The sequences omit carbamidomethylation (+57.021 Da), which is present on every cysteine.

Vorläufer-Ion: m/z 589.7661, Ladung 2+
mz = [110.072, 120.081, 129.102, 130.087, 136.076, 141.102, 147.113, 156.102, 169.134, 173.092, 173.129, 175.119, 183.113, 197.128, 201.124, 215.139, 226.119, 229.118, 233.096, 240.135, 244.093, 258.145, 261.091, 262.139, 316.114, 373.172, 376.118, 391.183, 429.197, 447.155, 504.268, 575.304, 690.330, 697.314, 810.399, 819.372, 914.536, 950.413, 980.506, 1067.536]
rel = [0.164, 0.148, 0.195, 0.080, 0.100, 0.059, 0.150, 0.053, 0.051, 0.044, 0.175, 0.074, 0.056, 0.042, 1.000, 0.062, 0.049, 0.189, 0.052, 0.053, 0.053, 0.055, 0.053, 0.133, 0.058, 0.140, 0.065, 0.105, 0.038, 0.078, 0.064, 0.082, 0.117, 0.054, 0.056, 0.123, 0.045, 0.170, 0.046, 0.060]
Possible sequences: {"DIMEDAIEDK": 0.99}
Precursor error: +0.3 ppm
Intensity explained: 66%
Precursor neutral mass: 1177.518 Da
Order not shown by the fragments: D1-I2
Fragment ions:
* 147.113 = y1
* 262.139 = y2
* 391.183 = y3
* 504.268 = y4
* 575.304 = y5
* 690.330 = y6
* 819.372 = y7
* 950.413 = y8
* 229.118 = b2
* 129.102 = y1-H2O
* 130.087 = y1-NH3
* 373.172 = y3-H2O
* 201.124 = a2
* 233.096 = internal-ME-CO
* 261.091 = internal-ME
* 316.114 = internal-EDA
* 376.118 = internal-MED
* 429.197 = internal-EDAI
* 447.155 = internal-MEDA

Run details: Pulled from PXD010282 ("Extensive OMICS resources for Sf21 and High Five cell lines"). Species listed for the study: Spodoptera frugiperda and Trichoplusia ni. Sample details: strain: Sf21; material: cells; extract: tryptic peptides, high pH reversed-phase prefractionated; method: MaxQuant Andromeda peak list, HCD FTMS. Digestion was done with trypsin. The peak lists were processed by MaxQuant, which moves fragments of known charge to their 1+ m/z.